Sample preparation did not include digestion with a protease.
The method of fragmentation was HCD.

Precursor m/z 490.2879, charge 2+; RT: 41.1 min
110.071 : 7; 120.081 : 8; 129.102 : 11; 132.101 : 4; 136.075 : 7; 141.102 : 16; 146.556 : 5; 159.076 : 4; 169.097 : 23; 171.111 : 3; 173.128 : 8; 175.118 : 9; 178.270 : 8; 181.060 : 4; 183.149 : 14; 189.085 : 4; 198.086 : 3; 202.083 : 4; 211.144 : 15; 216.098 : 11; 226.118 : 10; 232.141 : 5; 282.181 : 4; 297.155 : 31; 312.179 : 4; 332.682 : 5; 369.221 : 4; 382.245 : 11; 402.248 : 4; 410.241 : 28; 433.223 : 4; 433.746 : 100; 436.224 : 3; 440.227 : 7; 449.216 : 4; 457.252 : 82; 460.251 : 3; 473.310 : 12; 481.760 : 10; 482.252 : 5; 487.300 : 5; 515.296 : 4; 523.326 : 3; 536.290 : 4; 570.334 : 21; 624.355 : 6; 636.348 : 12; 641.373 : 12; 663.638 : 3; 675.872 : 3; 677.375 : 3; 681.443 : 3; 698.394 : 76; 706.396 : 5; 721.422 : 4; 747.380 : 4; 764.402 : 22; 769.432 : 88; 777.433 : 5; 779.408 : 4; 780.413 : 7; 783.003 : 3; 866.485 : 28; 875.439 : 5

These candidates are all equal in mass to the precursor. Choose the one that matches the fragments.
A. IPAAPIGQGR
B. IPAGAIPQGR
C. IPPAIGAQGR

Answer B: IPAGAIPQGR. Matched b and y ions per candidate: 8 for A, 13 for B and 6 for C.

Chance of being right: 99%
Assigned peaks: 141.102 is int(PA-CO), 169.097 is int(PA), 175.118 is y1, 183.149 is a2, 211.144 is b2, 226.118 is int(PQ), 232.141 is y2, 282.181 is b3, 297.155 is int(PAGA), 382.245 is a5, 410.241 is b5, 433.746 is y9 2+, 440.227 is y4-NH3, 457.252 is y4, 523.326 is b6, 570.334 is y5, 641.373 is y6, 698.394 is y7, 769.432 is y8, 866.485 is y9